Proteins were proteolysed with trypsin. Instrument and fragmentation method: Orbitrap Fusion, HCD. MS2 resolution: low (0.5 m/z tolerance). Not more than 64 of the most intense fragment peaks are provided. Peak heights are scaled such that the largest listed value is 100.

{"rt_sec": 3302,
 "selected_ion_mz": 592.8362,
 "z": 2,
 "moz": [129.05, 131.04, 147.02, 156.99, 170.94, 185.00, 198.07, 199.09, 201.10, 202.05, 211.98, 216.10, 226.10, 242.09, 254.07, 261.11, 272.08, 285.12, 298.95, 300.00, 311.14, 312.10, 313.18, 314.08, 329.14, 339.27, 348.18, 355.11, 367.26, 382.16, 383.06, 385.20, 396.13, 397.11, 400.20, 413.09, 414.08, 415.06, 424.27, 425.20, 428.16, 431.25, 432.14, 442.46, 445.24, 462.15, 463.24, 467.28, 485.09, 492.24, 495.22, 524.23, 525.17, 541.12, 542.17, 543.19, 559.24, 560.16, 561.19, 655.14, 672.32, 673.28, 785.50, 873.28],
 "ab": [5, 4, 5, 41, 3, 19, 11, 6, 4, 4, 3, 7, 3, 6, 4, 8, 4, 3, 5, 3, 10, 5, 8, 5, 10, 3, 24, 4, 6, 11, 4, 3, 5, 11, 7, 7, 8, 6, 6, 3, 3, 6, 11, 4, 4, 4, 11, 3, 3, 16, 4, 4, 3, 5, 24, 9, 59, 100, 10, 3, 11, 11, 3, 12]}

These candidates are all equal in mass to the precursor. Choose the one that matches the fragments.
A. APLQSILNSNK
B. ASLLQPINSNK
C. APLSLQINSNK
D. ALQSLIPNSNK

Answer: D
Matched b and y fragment ions: 4 for A, 7 for B, 4 for C and 10 for D.

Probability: 0.99
Assignments: 129.05 [y_1-H2O], 147.02 [y_1], 156.99 [a_2], 185.00 [b_2], 261.11 [y_2], 285.12 [a_3], 313.18 [b_3], 348.18 [y_3], 382.16 [b_4-H2O], 400.20 [b_4], 445.24 [y_4-NH3], 462.15 [y_4], 495.22 [b_5-H2O], 542.17 [y_5-NH3], 543.19 [y_5-NH3 iso1], 559.24 [y_5], 672.32 [y_6], 785.50 [y_7]